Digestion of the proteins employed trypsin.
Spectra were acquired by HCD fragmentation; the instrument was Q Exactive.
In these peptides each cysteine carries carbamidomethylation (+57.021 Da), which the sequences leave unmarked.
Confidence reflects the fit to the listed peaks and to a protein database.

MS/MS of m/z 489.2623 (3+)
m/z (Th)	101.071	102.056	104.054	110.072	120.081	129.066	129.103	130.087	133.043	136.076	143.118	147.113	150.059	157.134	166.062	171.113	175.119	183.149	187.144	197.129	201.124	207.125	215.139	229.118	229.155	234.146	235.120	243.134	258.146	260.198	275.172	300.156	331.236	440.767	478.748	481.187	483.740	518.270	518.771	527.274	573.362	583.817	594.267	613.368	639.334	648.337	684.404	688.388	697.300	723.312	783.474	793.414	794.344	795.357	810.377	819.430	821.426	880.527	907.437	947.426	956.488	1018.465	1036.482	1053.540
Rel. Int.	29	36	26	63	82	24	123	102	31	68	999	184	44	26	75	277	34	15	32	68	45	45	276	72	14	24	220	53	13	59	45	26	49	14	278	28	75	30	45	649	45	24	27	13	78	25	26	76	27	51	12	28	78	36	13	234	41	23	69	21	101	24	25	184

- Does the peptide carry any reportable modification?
  None to report.

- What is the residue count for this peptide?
  It contains 13 residues.

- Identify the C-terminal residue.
  Lysine [K].

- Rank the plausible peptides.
  AVEIPHMDIEALK 0.99

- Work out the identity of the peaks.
  a2 at 143.118; y9^2 at 527.274; y8^2 at 478.748; b2 at 171.113; int EI-CO at 215.139; y7 at 819.430; int PH at 235.120; y1 at 147.113; y9 at 1053.540; y1-H2O at 129.103; y1-NH3 at 130.087; y8 at 956.488; y11-H2O^2 at 639.334; y6 at 688.388; int VE at 229.118; imm(H) at 110.072; y2 at 260.198; int EI at 243.134; int PHMDIE at 723.312; y3 at 331.236; y5 at 573.362; int PH-CO at 207.125; int VE-CO at 201.124; imm(E) at 102.056; y9-H2O^2 at 518.270; int PHMD at 481.187; imm(M) at 104.054; b3 at 300.156; y11^2 at 648.337; y10^2 at 583.817

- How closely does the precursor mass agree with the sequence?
  Calc. m/z 489.2622, error +0.3 ppm.

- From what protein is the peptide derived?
  Ribosomal protein (RPL10A, F6SU35, Gallus gallus), residues 79 to 91; the same sequence is also encoded elsewhere (other genes: 1).